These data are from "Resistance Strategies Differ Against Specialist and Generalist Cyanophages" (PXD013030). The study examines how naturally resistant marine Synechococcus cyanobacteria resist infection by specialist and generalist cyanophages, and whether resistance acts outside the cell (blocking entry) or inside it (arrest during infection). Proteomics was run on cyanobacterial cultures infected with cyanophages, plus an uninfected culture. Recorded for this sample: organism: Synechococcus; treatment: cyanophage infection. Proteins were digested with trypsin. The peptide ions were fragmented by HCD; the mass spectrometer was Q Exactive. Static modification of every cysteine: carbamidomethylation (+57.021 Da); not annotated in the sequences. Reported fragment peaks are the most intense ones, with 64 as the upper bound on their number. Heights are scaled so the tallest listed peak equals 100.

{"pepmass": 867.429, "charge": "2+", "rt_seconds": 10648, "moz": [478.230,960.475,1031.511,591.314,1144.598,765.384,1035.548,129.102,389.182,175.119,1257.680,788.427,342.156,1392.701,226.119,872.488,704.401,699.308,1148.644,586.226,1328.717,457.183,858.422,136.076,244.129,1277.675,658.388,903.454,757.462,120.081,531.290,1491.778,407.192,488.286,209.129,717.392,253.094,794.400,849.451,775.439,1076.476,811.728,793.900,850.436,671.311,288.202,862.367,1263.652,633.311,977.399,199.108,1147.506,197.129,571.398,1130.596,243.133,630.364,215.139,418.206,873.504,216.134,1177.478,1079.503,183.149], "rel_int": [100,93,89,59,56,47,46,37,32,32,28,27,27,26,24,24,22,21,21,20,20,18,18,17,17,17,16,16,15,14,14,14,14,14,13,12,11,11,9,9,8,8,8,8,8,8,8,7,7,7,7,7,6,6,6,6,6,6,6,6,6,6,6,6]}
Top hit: FGHDELYDVAVAIER
Est. probability: 99%
Molecular formula: C78H116N20O25 | Monoisotopic mass: 1732.8420 Da | Share of listed intensity explained: 34% | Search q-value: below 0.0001
Explained peaks:
- 120.081: Imm-F
- 136.076: Imm-Y
- 175.119: y(1)
- 342.156: b(3)
- 457.183: b(4)
- 488.286: y(4)
- 586.226: b(5)
- 658.388: y(6)
- 671.311: a(6)
- 699.308: b(6)
- 757.462: y(7)
- 765.384: y(13)++
- 793.900: y(14)++
- 794.400: y(14)++ iso1
- 858.422: precursor-H2O++
- 862.367: b(7)
- 872.488: y(8)
- 977.399: b(8)
- 1035.548: y(9)
- 1076.476: b(9)
- 1147.506: b(10)
- 1277.675: y(11)
- 1392.701: y(12)